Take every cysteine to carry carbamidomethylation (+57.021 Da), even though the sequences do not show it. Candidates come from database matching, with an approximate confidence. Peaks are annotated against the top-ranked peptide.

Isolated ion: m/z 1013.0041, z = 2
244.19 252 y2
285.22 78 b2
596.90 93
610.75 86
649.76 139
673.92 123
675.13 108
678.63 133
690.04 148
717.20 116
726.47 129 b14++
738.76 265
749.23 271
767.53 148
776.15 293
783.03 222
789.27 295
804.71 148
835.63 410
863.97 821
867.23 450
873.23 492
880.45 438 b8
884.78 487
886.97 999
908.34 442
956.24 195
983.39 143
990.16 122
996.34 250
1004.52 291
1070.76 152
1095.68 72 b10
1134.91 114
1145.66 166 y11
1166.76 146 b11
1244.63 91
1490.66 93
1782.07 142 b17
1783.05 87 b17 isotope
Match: RKPPTANN[Deamidated]SQAPSTNSEPK - medium, 75%; RKPPTAN[Deamidated]NSQAPSTNSEPK - very low, 10%
Neutral mass: 2023.994 Da

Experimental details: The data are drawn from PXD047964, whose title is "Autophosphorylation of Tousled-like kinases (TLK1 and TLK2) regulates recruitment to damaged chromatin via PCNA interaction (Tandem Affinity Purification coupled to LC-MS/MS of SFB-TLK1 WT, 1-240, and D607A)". Sample: Homo sapiens. Recorded for this sample: strain: HEK293T; material: cells; treatment: tandem affinity purification with SFB-TLK1 bait; extract: streptavidin and S-protein affinity purified complexes. Digested with trypsin. The instrument was Orbitrap Fusion Lumos. Low-resolution MS/MS; allow 0.5 m/z on fragment masses.